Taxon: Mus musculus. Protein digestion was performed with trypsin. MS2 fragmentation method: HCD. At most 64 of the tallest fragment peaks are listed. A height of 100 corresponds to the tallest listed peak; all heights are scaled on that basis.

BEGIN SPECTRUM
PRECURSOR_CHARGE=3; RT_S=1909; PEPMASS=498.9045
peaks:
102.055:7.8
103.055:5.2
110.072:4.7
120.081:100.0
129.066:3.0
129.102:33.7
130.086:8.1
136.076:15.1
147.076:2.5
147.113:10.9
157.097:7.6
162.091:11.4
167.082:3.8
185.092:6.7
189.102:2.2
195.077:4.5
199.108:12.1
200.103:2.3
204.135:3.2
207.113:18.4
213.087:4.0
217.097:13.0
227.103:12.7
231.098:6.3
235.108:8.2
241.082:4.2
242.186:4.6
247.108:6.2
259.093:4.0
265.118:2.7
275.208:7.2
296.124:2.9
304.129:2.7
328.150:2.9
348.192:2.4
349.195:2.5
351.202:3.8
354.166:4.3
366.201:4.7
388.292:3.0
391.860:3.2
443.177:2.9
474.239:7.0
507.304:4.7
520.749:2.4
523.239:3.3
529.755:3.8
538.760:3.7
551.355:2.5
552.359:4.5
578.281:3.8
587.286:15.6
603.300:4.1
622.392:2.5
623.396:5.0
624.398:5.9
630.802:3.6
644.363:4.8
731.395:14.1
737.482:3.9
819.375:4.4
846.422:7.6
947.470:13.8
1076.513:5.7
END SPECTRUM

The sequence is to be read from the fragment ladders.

Neutral precursor mass: 1493.692 Da, from m/z 498.9045 at charge 3+.

y ions in order from the C-terminus, measured from water plus a proton (19.018):
y1 147.113: +128.095 = K
y2 204.135: +57.022 = G
y3 351.202: +147.067 = F
y4 507.304: +156.102 = R
y5 644.363: +137.059 = H
y6 731.395: +87.032 = S
y7 846.422: +115.027 = D
y8 947.470: +101.048 = T
y9 1076.513: +129.043 = E
Between the last y ion and the whole peptide (MH+): 418.19 = residues left unassigned

These singly charged ions give only part of the sequence: <gap 418.19>ETDSHRFGK.

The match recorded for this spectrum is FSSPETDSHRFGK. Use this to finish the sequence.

FSSP weighs 418.185, for the gap of 418.19.
Calculated mass 1493.690 Da; observed 1493.692 Da.

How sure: 99%
Ion assignments: 102.06 -> imm(E) | 110.07 -> imm(H) | 120.08 -> imm(F) | 129.10 -> y(1)-H2O | 130.09 -> y(1)-NH3 | 147.11 -> y(1) | 157.10 -> internal-SP-CO | 167.08 -> internal-SP-H2O | 185.09 -> internal-SP | 199.11 -> internal-PE-CO | 204.14 -> y(2) | 207.11 -> a(2) | 213.09 -> internal-ET-H2O | 217.10 -> b(2)-H2O | 227.10 -> internal-PE | 231.10 -> internal-ET | 235.11 -> b(2) | 304.13 -> b(3)-H2O | 328.15 -> internal-PET | 351.20 -> y(3) | 366.20 -> y(6) 2+ | 391.86 -> y(10) 3+ | 443.18 -> internal-PETD | 474.24 -> y(8) 2+ | 507.30 -> y(4) | 529.76 -> y(9)-H2O 2+ | 538.76 -> y(9) 2+ | 578.28 -> y(10)-H2O 2+ | 587.29 -> y(10) 2+ | 630.80 -> y(11) 2+ | 644.36 -> y(5) | 731.40 -> y(6) | 846.42 -> y(7) | 947.47 -> y(8) | 1076.51 -> y(9)